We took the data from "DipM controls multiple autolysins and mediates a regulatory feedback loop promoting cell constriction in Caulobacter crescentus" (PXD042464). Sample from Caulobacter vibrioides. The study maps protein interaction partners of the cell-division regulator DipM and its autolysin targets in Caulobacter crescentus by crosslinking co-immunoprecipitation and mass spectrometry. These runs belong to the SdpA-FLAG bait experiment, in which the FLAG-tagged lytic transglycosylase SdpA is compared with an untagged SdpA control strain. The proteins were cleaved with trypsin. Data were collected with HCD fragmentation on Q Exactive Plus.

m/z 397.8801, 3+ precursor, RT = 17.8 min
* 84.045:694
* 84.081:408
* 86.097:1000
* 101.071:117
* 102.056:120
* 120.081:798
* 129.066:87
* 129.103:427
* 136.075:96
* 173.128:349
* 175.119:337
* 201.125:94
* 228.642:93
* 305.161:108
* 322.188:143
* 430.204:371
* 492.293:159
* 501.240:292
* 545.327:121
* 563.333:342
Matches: {"RSGEAQAGIFR": "high"}
Molecular formula: C50H82N18O16
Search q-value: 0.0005
Protein: Ribosomal RNA large subunit methyltransferase J (rlmJ, A0A0H3C6L3)
Order not fixed by the main ion series: R1-E4, G8-I9
Matched peaks:
- 84.045: Imm-E-H2O
- 86.097: Imm-L/I
- 101.071: Imm-Q
- 102.056: Imm-E
- 120.081: Imm-F
- 129.066: internal-AG
- 175.119: y1
- 305.161: y2-NH3
- 322.188: y2
- 430.204: b4
- 492.293: y4
- 501.240: b5
- 563.333: y5